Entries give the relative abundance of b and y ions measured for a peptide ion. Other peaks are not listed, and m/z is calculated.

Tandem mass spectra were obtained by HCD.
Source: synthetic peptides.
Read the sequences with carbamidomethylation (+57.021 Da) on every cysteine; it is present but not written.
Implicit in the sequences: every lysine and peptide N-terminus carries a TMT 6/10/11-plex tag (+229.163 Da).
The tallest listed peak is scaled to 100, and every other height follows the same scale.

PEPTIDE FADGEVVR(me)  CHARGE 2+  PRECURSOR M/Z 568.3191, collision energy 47
189.135 [100%] y1
288.203 [6%] y2
377.239 [23%] b1
387.271 [15%] y3
448.276 [12%] b2
563.303 [34%] b3
573.336 [38%] y5
620.324 [24%] b4
688.362 [3%] y6
749.367 [51%] b5
759.400 [4%] y7
848.435 [6%] b6

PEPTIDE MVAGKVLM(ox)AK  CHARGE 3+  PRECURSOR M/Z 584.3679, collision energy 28
354.220 [5%] y4^2+
361.211 [15%] b1
376.276 [13%] y1
447.313 [10%] y2
460.279 [10%] b2
473.301 [15%] b5^2+
522.836 [28%] b6^2+
531.316 [7%] b3
579.378 [100%] b7^2+
588.338 [8%] b4
594.348 [9%] y3
610.894 [8%] y7^2+
646.412 [16%] y8^2+
652.895 [8%] b8^2+
688.414 [4%] b9^2+
695.946 [13%] y9^2+
707.432 [4%] y4

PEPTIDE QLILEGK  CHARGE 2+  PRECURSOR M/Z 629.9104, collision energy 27
358.229 [100%] b1
376.276 [16%] y1
433.297 [89%] y2
471.313 [78%] b2
562.340 [55%] y3
584.397 [82%] b3
675.424 [83%] y4
697.481 [35%] b4
788.508 [48%] y5
826.524 [38%] b5
883.545 [3%] b6
901.592 [42%] y6

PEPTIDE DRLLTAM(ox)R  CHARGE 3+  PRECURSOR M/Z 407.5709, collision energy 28
175.119 [75%] y1
251.153 [100%] b2^2+
307.695 [12%] b3^2+
345.197 [50%] b1
364.237 [25%] b4^2+
393.191 [25%] y3
414.761 [25%] b5^2+
438.758 [38%] y7^2+
450.279 [88%] b6^2+
494.239 [62%] y4
501.298 [50%] b2
523.797 [88%] b7^2+
607.323 [12%] y5

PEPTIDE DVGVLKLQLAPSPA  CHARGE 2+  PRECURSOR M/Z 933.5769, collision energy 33
187.108 [53%] y2
274.140 [7%] y3
345.197 [13%] b1
371.193 [15%] y4
442.230 [5%] y5
444.266 [6%] b2
501.287 [5%] b3
592.394 [15%] b7^2+
600.355 [8%] b4
656.424 [76%] b8^2+
712.966 [73%] b9^2+
748.484 [100%] b10^2+
797.011 [4%] b11^2+
840.527 [22%] b12^2+
1070.697 [6%] b6
1153.714 [2%] y9
1183.781 [4%] b7
1266.798 [3%] y10
1311.840 [8%] b8
1424.924 [7%] b9
1495.961 [8%] b10

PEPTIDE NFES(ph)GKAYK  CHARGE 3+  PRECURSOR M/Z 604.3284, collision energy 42
344.213 [96%] b1
376.276 [100%] y1
484.321 [14%] y4^2+
491.282 [35%] b2
512.831 [62%] y5^2+
539.339 [63%] y2
601.305 [5%] b6^2+
610.376 [56%] y3
620.324 [47%] b3

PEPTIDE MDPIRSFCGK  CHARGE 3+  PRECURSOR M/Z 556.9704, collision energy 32
297.168 [2%] y3^2+
361.211 [2%] b1
376.276 [2%] y1
421.741 [3%] b5^2+
433.297 [6%] y2
465.257 [1%] b6^2+
476.238 [54%] b2
492.268 [1%] y6^2+
573.290 [3%] b3
593.328 [7%] y3
597.337 [100%] y8^2+
654.850 [3%] y9^2+
686.374 [2%] b4
740.396 [3%] y4
827.428 [5%] y5

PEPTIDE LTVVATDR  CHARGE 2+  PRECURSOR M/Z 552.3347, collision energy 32
175.119 [100%] y1
290.146 [2%] y2
343.254 [23%] b1
391.194 [2%] y3
444.302 [13%] b2
462.231 [5%] y4
543.370 [19%] b3
561.299 [7%] y5
642.439 [28%] b4
660.367 [8%] y6
713.476 [19%] b5
761.415 [26%] y7
814.524 [6%] b6
929.551 [35%] b7

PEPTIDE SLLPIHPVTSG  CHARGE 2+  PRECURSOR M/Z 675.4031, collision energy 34
163.071 [4%] y2
264.119 [44%] y3
317.202 [9%] b1
363.187 [4%] y4
430.286 [30%] b2
445.787 [62%] b6^2+
460.240 [85%] y5
494.313 [11%] b7^2+
543.370 [100%] b3
543.847 [12%] b8^2+
594.371 [3%] b9^2+
597.299 [7%] y6
640.423 [13%] b4
753.507 [72%] b5
807.436 [2%] y8
890.566 [29%] b6

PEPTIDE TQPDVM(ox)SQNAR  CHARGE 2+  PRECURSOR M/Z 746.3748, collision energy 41
175.119 [38%] y1
246.156 [11%] y2
331.218 [76%] b1
360.199 [7%] y3
459.276 [89%] b2
488.258 [27%] y4
575.290 [21%] y5
671.356 [100%] b4
770.425 [40%] b5
821.393 [6%] y7
917.460 [2%] b6
1033.473 [7%] y9

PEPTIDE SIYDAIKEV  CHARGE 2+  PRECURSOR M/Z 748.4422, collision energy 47
317.202 [88%] b1
430.286 [32%] b2
593.350 [13%] b3
604.387 [19%] y3
625.381 [2%] b7^2+
708.377 [100%] b4
717.471 [5%] y4
779.414 [38%] b5
788.508 [9%] y5
892.498 [7%] b6
903.535 [3%] y6
1066.598 [2%] y7

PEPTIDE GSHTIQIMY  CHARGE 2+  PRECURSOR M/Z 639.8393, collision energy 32
182.081 [3%] y1
306.669 [18%] b4^2+
313.122 [5%] y2
363.211 [16%] b5^2+
374.224 [1%] b2
427.240 [100%] b6^2+
483.782 [21%] b7^2+
511.283 [7%] b3
549.302 [2%] b8^2+
612.330 [14%] b4
725.414 [21%] b5
853.473 [16%] b6
966.557 [4%] b7

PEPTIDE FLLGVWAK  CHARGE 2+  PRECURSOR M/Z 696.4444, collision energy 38
376.276 [54%] y1
377.239 [100%] b1
447.313 [52%] y2
490.323 [98%] b2
603.407 [58%] b3
633.392 [84%] y3
660.428 [65%] b4
732.461 [19%] y4
759.497 [60%] b5
789.482 [76%] y5
902.566 [44%] y6
945.576 [19%] b6
1015.650 [29%] y7
1016.613 [11%] b7

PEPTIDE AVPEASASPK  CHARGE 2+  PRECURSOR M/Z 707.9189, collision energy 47
301.207 [100%] b1
376.276 [20%] y1
400.276 [37%] b2
473.328 [48%] y2
560.361 [9%] y3
626.371 [4%] b4
631.398 [3%] y4
697.408 [3%] b5
718.430 [4%] y5
784.440 [4%] b6
789.467 [4%] y6
1015.562 [3%] y8